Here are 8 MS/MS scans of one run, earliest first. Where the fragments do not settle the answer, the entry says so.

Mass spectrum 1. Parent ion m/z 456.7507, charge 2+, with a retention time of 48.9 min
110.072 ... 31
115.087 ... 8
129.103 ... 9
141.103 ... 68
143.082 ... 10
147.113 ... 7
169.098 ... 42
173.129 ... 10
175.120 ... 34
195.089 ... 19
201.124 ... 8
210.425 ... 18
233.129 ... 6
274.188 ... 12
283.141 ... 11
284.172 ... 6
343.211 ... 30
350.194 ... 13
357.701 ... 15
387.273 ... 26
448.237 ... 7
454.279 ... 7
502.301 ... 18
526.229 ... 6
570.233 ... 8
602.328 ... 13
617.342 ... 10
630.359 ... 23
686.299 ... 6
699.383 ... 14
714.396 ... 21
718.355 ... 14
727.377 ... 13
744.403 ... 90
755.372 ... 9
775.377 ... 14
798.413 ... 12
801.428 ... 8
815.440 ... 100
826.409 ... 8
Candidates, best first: {"PANQDIVR": "99%"}
Modified residues: none | Precursor mass error: +4.8 ppm | Matched intensity: 59% | Bond coverage: 7 of 7 | Source protein: Aconitate hydratase, mitochondrial (mAcon1, Q9VIE8) | Order taken from the database: none
Explained peaks:
110.072 ... 31 ?
115.087 ... 8 ?
129.103 ... 9 ?
141.103 ... 68 a2
143.082 ... 10 ?
147.113 ... 7 ?
169.098 ... 42 b2
173.129 ... 10 ?
175.120 ... 34 y1
195.089 ... 19 ?
201.124 ... 8 ?
210.425 ... 18 ?
233.129 ... 6 ?
274.188 ... 12 y2
283.141 ... 11 b3
284.172 ... 6 ?
343.211 ... 30 ?
350.194 ... 13 ?
357.701 ... 15 ?
387.273 ... 26 y3
448.237 ... 7 parent-17^2+
454.279 ... 7 ?
502.301 ... 18 y4
526.229 ... 6 b5
570.233 ... 8 ?
602.328 ... 13 ?
617.342 ... 10 ?
630.359 ... 23 y5
686.299 ... 6 ?
699.383 ... 14 ?
714.396 ... 21 ?
718.355 ... 14 ?
727.377 ... 13 y6-17
744.403 ... 90 y6
755.372 ... 9 ?
775.377 ... 14 ?
798.413 ... 12 y7-17
801.428 ... 8 ?
815.440 ... 100 y7
826.409 ... 8 ?

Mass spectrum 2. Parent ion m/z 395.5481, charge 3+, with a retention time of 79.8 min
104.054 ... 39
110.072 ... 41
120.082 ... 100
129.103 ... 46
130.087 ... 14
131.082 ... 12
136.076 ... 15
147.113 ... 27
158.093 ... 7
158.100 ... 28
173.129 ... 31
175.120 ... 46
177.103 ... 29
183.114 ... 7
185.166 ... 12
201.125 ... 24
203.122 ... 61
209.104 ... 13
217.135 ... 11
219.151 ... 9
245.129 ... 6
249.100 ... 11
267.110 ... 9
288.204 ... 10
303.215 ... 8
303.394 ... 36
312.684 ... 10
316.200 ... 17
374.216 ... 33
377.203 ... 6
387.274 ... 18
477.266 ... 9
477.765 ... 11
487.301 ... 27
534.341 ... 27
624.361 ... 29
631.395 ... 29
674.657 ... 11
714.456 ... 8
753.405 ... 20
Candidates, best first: {"MVSLEHIAQR at M+1": "99%"}
Modified residues: none | Matched intensity: 37% | Bond coverage: 6 of 9 | Source protein: ATP-binding cassette sub-family D member 1 (Abcd1, Q7JUN3) | Order taken from the database: M1-V2, S3-L4, A8-Q9
Explained peaks:
104.054 ... 39 immonium M
110.072 ... 41 immonium H
120.082 ... 100 ?
129.103 ... 46 ?
130.087 ... 14 ?
131.082 ... 12 ?
136.076 ... 15 ?
147.113 ... 27 ?
158.093 ... 7 y1-17
158.100 ... 28 ?
173.129 ... 31 ?
175.120 ... 46 y1
177.103 ... 29 ?
183.114 ... 7 ?
185.166 ... 12 ?
201.125 ... 24 ?
203.122 ... 61 a2
209.104 ... 13 ?
217.135 ... 11 ?
219.151 ... 9 ?
245.129 ... 6 ?
249.100 ... 11 ?
267.110 ... 9 ?
288.204 ... 10 ?
303.215 ... 8 ?
303.394 ... 36 ?
312.684 ... 10 y5^2+
316.200 ... 17 ?
374.216 ... 33 y3
377.203 ... 6 y6^2+
387.274 ... 18 ?
477.266 ... 9 y8^2+
477.765 ... 11 y8^2+ isotope
487.301 ... 27 y4
534.341 ... 27 ?
624.361 ... 29 y5
631.395 ... 29 ?
674.657 ... 11 ?
714.456 ... 8 ?
753.405 ... 20 y6

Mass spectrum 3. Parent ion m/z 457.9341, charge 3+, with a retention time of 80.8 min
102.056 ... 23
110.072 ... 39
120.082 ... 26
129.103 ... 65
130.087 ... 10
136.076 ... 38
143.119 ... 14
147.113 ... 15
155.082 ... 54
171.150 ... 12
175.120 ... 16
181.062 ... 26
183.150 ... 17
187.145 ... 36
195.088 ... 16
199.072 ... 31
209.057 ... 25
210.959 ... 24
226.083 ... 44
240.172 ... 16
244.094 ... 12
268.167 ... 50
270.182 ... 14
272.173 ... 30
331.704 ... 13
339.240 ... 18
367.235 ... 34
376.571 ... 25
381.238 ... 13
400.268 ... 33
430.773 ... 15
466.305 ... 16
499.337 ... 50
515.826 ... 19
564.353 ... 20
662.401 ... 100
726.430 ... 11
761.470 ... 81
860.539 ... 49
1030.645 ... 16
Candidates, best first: {"ENPGIVVYVKPR at M+1": "99%"}
Modified residues: none | Matched intensity: 66% | Bond coverage: 9 of 11 | Source protein: Large ribosomal subunit protein mL43 (mRpL43, Q9W1L1) | Order taken from the database: E1-N2, G4-I5
Explained peaks:
102.056 ... 23 a1
110.072 ... 39 ?
120.082 ... 26 ?
129.103 ... 65 ?
130.087 ... 10 ?
136.076 ... 38 immonium Y
143.119 ... 14 ?
147.113 ... 15 ?
155.082 ... 54 internal-PG
171.150 ... 12 ?
175.120 ... 16 y1
181.062 ... 26 ?
183.150 ... 17 ?
187.145 ... 36 ?
195.088 ... 16 ?
199.072 ... 31 ?
209.057 ... 25 ?
210.959 ... 24 ?
226.083 ... 44 b2-18
240.172 ... 16 ?
244.094 ... 12 b2
268.167 ... 50 internal-PGI
270.182 ... 14 internal-GIV
272.173 ... 30 y2
331.704 ... 13 y5^2+
339.240 ... 18 ?
367.235 ... 34 internal-PGIV
376.571 ... 25 y10^3+
381.238 ... 13 y6^2+
400.268 ... 33 y3
430.773 ... 15 y7^2+
466.305 ... 16 internal-PGIVV
499.337 ... 50 y4
515.826 ... 19 y9^2+
564.353 ... 20 y10^2+
662.401 ... 100 y5
726.430 ... 11 ?
761.470 ... 81 y6
860.539 ... 49 y7
1030.645 ... 16 y9

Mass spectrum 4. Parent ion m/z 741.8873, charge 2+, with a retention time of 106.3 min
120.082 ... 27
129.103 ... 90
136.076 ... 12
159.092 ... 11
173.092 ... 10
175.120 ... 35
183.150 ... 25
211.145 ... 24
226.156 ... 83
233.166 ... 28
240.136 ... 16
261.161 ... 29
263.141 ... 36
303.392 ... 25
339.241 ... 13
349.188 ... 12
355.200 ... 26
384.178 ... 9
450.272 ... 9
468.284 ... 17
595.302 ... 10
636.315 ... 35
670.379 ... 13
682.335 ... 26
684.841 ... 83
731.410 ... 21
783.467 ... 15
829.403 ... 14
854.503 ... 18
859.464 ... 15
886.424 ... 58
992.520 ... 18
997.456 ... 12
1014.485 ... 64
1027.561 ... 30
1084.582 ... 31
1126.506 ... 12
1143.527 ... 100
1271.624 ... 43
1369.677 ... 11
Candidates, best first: {"IPKEQGFSSFWR at M+1": "99%"}
Modified residues: none | Matched intensity: 63% | Bond coverage: 9 of 11 | Order taken from the database: S9-W11
Explained peaks:
120.082 ... 27 immonium F
129.103 ... 90 ?
136.076 ... 12 ?
159.092 ... 11 immonium W
173.092 ... 10 ?
175.120 ... 35 y1
183.150 ... 25 a2
211.145 ... 24 b2
226.156 ... 83 internal-PK
233.166 ... 28 ?
240.136 ... 16 ?
261.161 ... 29 ?
263.141 ... 36 ?
303.392 ... 25 ?
339.241 ... 13 b3
349.188 ... 12 ?
355.200 ... 26 internal-PKE
384.178 ... 9 ?
450.272 ... 9 b4-18
468.284 ... 17 b4
595.302 ... 10 y4
636.315 ... 35 y10^2+
670.379 ... 13 ?
682.335 ... 26 y5
684.841 ... 83 y11^2+
731.410 ... 21 ?
783.467 ... 15 ?
829.403 ... 14 y6
854.503 ... 18 ?
859.464 ... 15 ?
886.424 ... 58 y7
992.520 ... 18 ?
997.456 ... 12 y8-17
1014.485 ... 64 y8
1027.561 ... 30 ?
1084.582 ... 31 ?
1126.506 ... 12 y9-17
1143.527 ... 100 y9
1271.624 ... 43 y10
1369.677 ... 11 ?

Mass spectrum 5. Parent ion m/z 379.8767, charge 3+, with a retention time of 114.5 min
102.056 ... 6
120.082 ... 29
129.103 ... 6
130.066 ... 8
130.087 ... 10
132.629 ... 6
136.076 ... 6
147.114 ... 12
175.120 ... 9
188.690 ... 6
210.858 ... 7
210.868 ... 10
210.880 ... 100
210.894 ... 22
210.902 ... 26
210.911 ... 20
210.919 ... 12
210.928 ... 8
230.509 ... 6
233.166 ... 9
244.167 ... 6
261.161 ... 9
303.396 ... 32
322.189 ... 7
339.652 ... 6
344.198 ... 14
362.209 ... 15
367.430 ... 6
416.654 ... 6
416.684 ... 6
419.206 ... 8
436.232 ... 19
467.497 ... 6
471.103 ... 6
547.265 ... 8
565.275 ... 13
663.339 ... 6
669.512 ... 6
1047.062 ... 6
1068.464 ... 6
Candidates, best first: {"IFTLPENFR at M+1": "99%"}
Modified residues: none | Matched intensity: 29% | Bond coverage: 6 of 8 | Source protein: Persulfide dioxygenase ETHE1, mitochondrial (CG30022;CG30023, Q86PD3) | Order taken from the database: I1-F2, L4-P5
Explained peaks:
102.056 ... 6 immonium E
120.082 ... 29 immonium F
129.103 ... 6 ?
130.066 ... 8 ?
130.087 ... 10 ?
132.629 ... 6 ?
136.076 ... 6 ?
147.114 ... 12 ?
175.120 ... 9 y1
188.690 ... 6 ?
210.858 ... 7 ?
210.868 ... 10 ?
210.880 ... 100 ?
210.894 ... 22 ?
210.902 ... 26 ?
210.911 ... 20 ?
210.919 ... 12 ?
210.928 ... 8 ?
230.509 ... 6 ?
233.166 ... 9 a2
244.167 ... 6 ?
261.161 ... 9 b2
303.396 ... 32 ?
322.189 ... 7 y2
339.652 ... 6 ?
344.198 ... 14 b3-18
362.209 ... 15 b3
367.430 ... 6 ?
416.654 ... 6 ?
416.684 ... 6 ?
419.206 ... 8 y3-17
436.232 ... 19 y3
467.497 ... 6 ?
471.103 ... 6 ?
547.265 ... 8 y4-18
565.275 ... 13 y4
663.339 ... 6 ?
669.512 ... 6 ?
1047.062 ... 6 ?
1068.464 ... 6 ?

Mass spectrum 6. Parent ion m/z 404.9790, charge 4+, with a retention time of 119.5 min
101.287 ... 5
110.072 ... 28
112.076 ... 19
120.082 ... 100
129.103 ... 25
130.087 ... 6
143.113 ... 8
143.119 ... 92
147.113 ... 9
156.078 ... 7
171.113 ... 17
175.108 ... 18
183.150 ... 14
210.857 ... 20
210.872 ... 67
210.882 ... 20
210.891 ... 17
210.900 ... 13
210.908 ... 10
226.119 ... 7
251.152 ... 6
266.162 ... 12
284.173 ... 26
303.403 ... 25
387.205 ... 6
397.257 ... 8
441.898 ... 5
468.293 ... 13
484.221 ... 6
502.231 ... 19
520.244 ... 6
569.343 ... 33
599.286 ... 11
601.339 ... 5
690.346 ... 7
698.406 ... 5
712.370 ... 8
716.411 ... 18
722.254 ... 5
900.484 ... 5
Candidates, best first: {"GLEDKFPLFTAIHK at M+1": "99%"}
Modified residues: none | Matched intensity: 57% | Bond coverage: 8 of 13 | Order taken from the database: G1-L2, E3-F6, P7-L8
Explained peaks:
101.287 ... 5 ?
110.072 ... 28 immonium H
112.076 ... 19 ?
120.082 ... 100 immonium F
129.103 ... 25 y1-18
130.087 ... 6 y1-17
143.113 ... 8 ?
143.119 ... 92 a2
147.113 ... 9 y1
156.078 ... 7 ?
171.113 ... 17 b2
175.108 ... 18 ?
183.150 ... 14 ?
210.857 ... 20 ?
210.872 ... 67 ?
210.882 ... 20 ?
210.891 ... 17 ?
210.900 ... 13 ?
210.908 ... 10 ?
226.119 ... 7 ?
251.152 ... 6 internal-IH
266.162 ... 12 y2-18
284.173 ... 26 y2
303.403 ... 25 ?
387.205 ... 6 ?
397.257 ... 8 y3
441.898 ... 5 ?
468.293 ... 13 y4
484.221 ... 6 ?
502.231 ... 19 ?
520.244 ... 6 internal-EDKF
569.343 ... 33 y5
599.286 ... 11 ?
601.339 ... 5 ?
690.346 ... 7 b6
698.406 ... 5 y6-18
712.370 ... 8 ?
716.411 ... 18 y6
722.254 ... 5 ?
900.484 ... 5 b8

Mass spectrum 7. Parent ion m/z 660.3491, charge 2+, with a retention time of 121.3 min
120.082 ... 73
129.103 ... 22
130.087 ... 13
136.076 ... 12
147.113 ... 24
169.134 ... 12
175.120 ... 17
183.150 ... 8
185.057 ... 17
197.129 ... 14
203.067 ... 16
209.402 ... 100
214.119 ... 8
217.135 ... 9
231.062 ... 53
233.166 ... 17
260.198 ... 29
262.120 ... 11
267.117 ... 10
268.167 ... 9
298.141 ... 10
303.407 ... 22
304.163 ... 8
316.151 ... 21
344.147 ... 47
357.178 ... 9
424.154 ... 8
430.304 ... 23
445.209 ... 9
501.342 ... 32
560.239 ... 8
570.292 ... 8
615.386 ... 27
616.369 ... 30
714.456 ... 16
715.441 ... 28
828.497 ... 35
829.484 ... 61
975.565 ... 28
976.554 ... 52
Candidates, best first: {"DDLFN[+0.9840]VNAGIIK": "55%", "DDLFNVN[+0.9840]AGIIK": "40%"}
These differ only in where the modification sits.
Source protein: Malate dehydrogenase, mitochondrial (Mdh2, Q9VEB1)
Explained peaks (top candidate):
120.082 ... 73 immonium F
129.103 ... 22 y1-18
130.087 ... 13 y1-17
136.076 ... 12 ?
147.113 ... 24 y1
169.134 ... 12 ?
175.120 ... 17 ?
183.150 ... 8 ?
185.057 ... 17 ?
197.129 ... 14 ?
203.067 ... 16 a2
209.402 ... 100 ?
214.119 ... 8 internal-VN
217.135 ... 9 ?
231.062 ... 53 b2
233.166 ... 17 ?
260.198 ... 29 y2
262.120 ... 11 ?
267.117 ... 10 ?
268.167 ... 9 ?
298.141 ... 10 ?
303.407 ... 22 ?
304.163 ... 8 ?
316.151 ... 21 a3
344.147 ... 47 b3
357.178 ... 9 ?
424.154 ... 8 ?
430.304 ... 23 y4
445.209 ... 9 ?
501.342 ... 32 y5
560.239 ... 8 ?
570.292 ... 8 ?
615.386 ... 27 y6
616.369 ... 30 ?
714.456 ... 16 y7
715.441 ... 28 ?
828.497 ... 35 ?
829.484 ... 61 y8
975.565 ... 28 ?
976.554 ... 52 y9

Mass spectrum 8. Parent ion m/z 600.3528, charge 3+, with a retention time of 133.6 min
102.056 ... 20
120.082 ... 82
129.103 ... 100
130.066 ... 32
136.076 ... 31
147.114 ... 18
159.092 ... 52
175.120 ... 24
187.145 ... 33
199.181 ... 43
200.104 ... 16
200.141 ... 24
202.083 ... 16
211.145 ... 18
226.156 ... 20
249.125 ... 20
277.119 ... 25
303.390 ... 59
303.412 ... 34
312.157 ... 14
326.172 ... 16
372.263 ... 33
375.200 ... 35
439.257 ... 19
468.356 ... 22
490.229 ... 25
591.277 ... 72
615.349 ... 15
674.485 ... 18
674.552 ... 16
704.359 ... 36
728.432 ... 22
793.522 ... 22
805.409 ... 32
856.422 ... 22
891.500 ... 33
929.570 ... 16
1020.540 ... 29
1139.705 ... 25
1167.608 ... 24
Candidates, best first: {"IIKLPLDLSTLTDAER at M+1": "99%"}
Modified residues: none | Matched intensity: 30% | Bond coverage: 8 of 15 | Source protein: Large ribosomal subunit protein mL55 (mRpL55, Q9VE04) | Order taken from the database: I1-L4, P5-D7, L8-S9, A14-E15
Explained peaks:
102.056 ... 20 immonium E
120.082 ... 82 ?
129.103 ... 100 ?
130.066 ... 32 ?
136.076 ... 31 ?
147.114 ... 18 ?
159.092 ... 52 ?
175.120 ... 24 y1
187.145 ... 33 ?
199.181 ... 43 a2
200.104 ... 16 ?
200.141 ... 24 ?
202.083 ... 16 ?
211.145 ... 18 ?
226.156 ... 20 ?
249.125 ... 20 ?
277.119 ... 25 ?
303.390 ... 59 ?
303.412 ... 34 ?
312.157 ... 14 ?
326.172 ... 16 internal-PLD
372.263 ... 33 ?
375.200 ... 35 y3
439.257 ... 19 internal-LPLD
468.356 ... 22 b4
490.229 ... 25 y4
591.277 ... 72 y5
615.349 ... 15 ?
674.485 ... 18 ?
674.552 ... 16 ?
704.359 ... 36 y6
728.432 ... 22 ?
793.522 ... 22 b7
805.409 ... 32 y7
856.422 ... 22 ?
891.500 ... 33 ?
929.570 ... 16 ?
1020.540 ... 29 ?
1139.705 ... 25 ?
1167.608 ... 24 ?

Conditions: Taxon: Drosophila melanogaster. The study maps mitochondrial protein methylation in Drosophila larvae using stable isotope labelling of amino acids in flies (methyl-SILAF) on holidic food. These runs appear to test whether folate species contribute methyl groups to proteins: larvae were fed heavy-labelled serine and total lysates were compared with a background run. Proteins were subjected to digestion with trypsin. Fragmented by HCD.